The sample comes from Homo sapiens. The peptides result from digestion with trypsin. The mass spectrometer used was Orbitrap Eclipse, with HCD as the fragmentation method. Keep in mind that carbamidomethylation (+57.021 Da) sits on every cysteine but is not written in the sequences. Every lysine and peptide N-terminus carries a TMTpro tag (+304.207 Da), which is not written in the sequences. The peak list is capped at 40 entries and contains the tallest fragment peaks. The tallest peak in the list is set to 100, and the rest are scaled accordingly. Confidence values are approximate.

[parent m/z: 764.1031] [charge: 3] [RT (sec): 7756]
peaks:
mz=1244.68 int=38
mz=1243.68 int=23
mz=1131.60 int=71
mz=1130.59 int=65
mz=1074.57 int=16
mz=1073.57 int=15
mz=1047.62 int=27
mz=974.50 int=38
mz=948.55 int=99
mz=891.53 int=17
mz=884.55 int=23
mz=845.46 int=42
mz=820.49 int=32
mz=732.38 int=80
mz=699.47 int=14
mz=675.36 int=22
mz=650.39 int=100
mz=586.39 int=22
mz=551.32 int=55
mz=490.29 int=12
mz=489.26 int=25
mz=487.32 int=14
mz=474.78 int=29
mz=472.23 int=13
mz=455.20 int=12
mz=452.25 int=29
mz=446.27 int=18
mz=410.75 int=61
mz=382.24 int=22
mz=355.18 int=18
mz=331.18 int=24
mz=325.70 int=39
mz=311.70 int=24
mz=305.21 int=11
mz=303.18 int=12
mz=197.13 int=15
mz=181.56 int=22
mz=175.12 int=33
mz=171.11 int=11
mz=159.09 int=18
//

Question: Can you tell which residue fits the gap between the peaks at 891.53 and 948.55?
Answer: Taking the difference yields 57.02, in agreement with glycine (G), residue mass 57.02.

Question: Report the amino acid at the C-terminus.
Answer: It is arginine (R).

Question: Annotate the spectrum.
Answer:
mz,ion
175.12,y(1)
303.18,y(2)
489.26,y(3)
675.36,y(5)
732.38,y(6)
845.46,y(7)
974.50,y(8)
1073.57,y(9)
1130.59,y(10)
1243.68,y(11)
452.25,b(1)
551.32,b(2)
650.39,b(3)
820.49,b(5)
891.53,b(6)
948.55,b(7)
1047.62,b(8)
472.23,y(3)-NH3
487.32,b(2)-CH4SO
586.39,b(3)-CH4SO
699.47,b(4)-CH4SO
884.55,b(7)-CH4SO
171.11,int. IG
159.09,imm(W)
305.21,whole tag
1074.57,y(9) isotope
1131.60,y(10) isotope

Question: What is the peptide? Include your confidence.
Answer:
1. M[+15.9949]VVIGAGVIGVELGSVWQR (prob. 99%)

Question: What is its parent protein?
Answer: Dihydrolipoyl dehydrogenase, mitochondrial (DLD, P09622), residues 216 to 234.

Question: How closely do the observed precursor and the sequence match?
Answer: Calc. m/z 764.1019, error +1.5 ppm.